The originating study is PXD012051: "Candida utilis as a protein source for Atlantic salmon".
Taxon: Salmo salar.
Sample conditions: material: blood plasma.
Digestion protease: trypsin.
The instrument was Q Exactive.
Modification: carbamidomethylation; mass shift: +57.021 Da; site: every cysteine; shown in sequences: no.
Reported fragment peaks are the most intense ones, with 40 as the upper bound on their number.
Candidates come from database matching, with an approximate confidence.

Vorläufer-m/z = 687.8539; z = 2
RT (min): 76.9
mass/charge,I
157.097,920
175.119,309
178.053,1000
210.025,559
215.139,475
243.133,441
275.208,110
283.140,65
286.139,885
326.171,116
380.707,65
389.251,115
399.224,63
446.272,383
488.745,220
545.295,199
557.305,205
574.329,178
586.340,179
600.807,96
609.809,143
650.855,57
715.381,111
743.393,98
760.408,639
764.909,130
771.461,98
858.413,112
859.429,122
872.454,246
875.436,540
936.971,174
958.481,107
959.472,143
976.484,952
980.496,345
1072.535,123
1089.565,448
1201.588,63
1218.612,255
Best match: [Carbamyl]-IELTDWQGNKK [0.90]
Modifications: carbamylation on the N-terminus | Formula: C60H95N17O20 | Precursor error: -0.5 ppm | Matched intensity: 66% | Cleavages seen: 9 of 10 | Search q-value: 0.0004 | Neutral mass: 1373.693 Da | Residues the ladder does not order: none
Assigned peaks: 976.48 y8 | 157.10 b1 | 286.14 b2 | 760.41 y6 | 875.44 y7 | 215.14 int(LT) | 1089.57 y9 | 243.13 int(EL) | 446.27 y4 | 1218.61 y10 | 488.75 y8²⁺ | 557.31 y5-NH3 | 574.33 y5 | 609.81 y10²⁺ | 1072.54 y9-NH3 | 389.25 y3 | 858.41 y7-NH3 | 275.21 y2 | 958.48 y8-H2O | 600.81 y10-H2O²⁺ | 380.71 y6²⁺ | 1201.59 y10-NH3 | 399.22 b3